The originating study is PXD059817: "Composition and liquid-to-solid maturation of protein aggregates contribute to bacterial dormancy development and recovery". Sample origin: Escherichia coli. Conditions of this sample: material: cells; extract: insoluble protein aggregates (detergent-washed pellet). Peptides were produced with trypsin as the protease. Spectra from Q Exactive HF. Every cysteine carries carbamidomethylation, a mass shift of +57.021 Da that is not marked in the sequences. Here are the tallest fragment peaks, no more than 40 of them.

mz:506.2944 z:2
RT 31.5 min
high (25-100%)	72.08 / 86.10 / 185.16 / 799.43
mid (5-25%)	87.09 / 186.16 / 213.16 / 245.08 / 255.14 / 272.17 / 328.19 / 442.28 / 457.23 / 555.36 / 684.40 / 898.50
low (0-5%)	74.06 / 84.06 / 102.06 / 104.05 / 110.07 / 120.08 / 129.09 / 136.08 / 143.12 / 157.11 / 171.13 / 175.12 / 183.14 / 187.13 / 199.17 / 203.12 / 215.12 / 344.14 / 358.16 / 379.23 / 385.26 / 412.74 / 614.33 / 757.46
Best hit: IVDEIGLPR
Confidence: near certain
PTMs: none
Chemical formula: C45H78N12O14
Precursor mass error: -1.8 ppm
Intensity explained: 84%
Bond coverage: 8 of 8
From protein: Lactaldehyde dehydrogenase (aldA, P25553)
Location: 191-199
Taxon: Escherichia coli
Measured neutral mass: 1010.574 Da
Order taken from the database: none
Peak identities:
72.08: V immonium
86.10: L/I immonium
102.06: E immonium
157.11: y1-H2O+
175.12: y1+
185.16: a2+
213.16: b2+
245.08: int DE
255.14: y2-NH3+
272.17: y2+
328.19: b3+
344.14: int VDE
358.16: int DEI
385.26: y3+
442.28: y4+
457.23: b4+
555.36: y5+
684.40: y6+
799.43: y7+
898.50: y8+